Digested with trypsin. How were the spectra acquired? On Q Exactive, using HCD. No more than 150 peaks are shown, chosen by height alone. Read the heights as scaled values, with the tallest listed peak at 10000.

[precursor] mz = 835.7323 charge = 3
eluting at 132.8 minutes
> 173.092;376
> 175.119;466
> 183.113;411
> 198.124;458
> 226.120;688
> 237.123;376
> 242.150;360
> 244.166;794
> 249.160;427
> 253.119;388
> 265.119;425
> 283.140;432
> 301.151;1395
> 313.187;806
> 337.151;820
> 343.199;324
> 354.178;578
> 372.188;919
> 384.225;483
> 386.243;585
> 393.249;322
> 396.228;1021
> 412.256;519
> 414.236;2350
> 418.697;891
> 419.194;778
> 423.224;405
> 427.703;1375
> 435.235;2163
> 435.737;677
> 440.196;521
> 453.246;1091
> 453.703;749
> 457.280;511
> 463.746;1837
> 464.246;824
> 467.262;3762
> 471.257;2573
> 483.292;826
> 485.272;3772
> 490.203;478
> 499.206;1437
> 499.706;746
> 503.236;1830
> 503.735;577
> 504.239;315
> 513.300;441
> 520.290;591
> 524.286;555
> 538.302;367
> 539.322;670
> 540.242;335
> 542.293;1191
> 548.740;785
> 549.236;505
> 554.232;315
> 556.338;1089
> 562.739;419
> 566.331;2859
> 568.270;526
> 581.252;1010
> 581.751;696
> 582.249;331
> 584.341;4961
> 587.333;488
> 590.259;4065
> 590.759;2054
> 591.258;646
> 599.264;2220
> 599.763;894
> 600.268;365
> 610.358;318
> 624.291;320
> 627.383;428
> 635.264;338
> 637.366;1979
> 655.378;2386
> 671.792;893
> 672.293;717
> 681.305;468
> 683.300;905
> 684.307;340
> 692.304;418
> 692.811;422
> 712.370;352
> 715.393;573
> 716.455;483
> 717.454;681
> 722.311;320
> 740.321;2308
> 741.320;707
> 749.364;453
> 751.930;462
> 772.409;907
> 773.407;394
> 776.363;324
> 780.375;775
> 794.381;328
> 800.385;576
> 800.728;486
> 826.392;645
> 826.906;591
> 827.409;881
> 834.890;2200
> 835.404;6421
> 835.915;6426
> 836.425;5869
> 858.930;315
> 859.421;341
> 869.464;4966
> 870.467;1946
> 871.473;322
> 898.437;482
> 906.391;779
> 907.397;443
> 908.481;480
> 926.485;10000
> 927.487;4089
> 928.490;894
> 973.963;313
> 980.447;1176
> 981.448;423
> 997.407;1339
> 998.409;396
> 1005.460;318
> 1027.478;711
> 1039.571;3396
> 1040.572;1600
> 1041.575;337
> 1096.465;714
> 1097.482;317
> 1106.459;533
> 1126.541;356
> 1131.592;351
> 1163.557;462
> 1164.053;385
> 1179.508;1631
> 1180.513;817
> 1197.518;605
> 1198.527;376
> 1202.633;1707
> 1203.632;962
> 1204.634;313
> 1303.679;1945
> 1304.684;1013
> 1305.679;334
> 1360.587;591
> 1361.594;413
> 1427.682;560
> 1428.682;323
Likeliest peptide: no reliable match
Measured neutral mass: 2504.175 Da